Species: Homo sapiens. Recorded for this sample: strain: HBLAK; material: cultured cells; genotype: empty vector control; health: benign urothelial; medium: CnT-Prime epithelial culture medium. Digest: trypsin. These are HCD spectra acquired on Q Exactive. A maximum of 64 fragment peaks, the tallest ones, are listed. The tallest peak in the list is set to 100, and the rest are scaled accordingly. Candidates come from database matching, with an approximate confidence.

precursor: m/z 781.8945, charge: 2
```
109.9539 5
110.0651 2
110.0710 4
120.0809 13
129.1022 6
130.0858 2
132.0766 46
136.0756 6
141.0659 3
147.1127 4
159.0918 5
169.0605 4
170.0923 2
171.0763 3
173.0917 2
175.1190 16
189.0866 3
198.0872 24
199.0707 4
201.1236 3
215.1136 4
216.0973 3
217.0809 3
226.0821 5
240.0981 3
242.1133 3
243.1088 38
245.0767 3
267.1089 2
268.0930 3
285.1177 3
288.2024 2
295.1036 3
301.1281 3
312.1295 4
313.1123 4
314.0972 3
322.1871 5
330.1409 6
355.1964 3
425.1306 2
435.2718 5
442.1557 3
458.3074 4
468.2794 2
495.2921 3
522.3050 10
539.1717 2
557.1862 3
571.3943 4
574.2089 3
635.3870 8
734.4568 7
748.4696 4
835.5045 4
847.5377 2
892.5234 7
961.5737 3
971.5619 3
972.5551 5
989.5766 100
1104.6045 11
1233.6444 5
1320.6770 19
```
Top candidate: (cam)-GQSEDPGSLLSLFR
Assignment confidence: tentative
What each peak is: 120.0809 [Imm-F], 175.1190 [y1], 189.0866 [internal SE-CO], 198.0872 [internal QS-H2O], 199.0707 [internal SE-H2O], 201.1236 [internal SL], 215.1136 [a2], 216.0973 [internal QS], 217.0809 [internal SE], 226.0821 [b2-NH3], 242.1133 [internal PGS], 243.1088 [b2], 245.0767 [internal ED], 312.1295 [b3-H2O], 313.1123 [b3-NH3], 322.1871 [y2], 330.1409 [b3], 355.1964 [internal PGSL], 435.2718 [y3], 442.1557 [b4-NH3], 468.2794 [internal PGSLL], 495.2921 [y9^2], 522.3050 [y4], 557.1862 [b5-NH3], 574.2089 [b5], 635.3870 [y5], 748.4696 [y6], 835.5045 [y7], 892.5234 [y8], 971.5619 [y9-H2O], 972.5551 [y9-NH3], 989.5766 [y9], 1104.6045 [y10], 1233.6444 [y11], 1320.6770 [y12]